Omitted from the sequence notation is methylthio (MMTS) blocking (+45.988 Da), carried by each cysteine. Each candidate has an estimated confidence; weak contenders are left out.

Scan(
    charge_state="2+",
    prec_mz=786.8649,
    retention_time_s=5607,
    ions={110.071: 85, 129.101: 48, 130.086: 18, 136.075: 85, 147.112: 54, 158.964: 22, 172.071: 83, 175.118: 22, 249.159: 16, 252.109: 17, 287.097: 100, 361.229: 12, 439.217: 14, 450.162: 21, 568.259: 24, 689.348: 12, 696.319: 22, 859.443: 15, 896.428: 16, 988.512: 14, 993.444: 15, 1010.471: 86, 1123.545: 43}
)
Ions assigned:
147.11: y1 +K
439.22: y3 +YE
568.26: y4 +E
696.32: y5 +Q
896.43: y7 +SL
1010.47: y8 +N
1123.55: y9 +I
172.07: b2 +NG
287.10: b3 +D
450.16: b4 +Y
129.10: y1-18
130.09: y1-17
993.44: y8-17
136.08: Y immonium
Best candidate: NGDYINSLQEYEK
Match confidence: 0.99
Runners-up: none in contention
Monoisotopic mass: 1571.7104 Da
Intensity explained: 75%
Bond coverage: 9 of 12
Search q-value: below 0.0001
Organism: Saccharomyces cerevisiae
Order not shown by the fragments: N1-G2, S7-L8, Y11-E12

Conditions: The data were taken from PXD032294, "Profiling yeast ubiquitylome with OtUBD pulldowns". Sample origin: Saccharomyces cerevisiae. Experimental condition: material: whole cell lysate, affinity pulldown eluate; medium: YPD; time: mid-exponential phase. Digestion was done with trypsin. These spectra were measured on Q Exactive.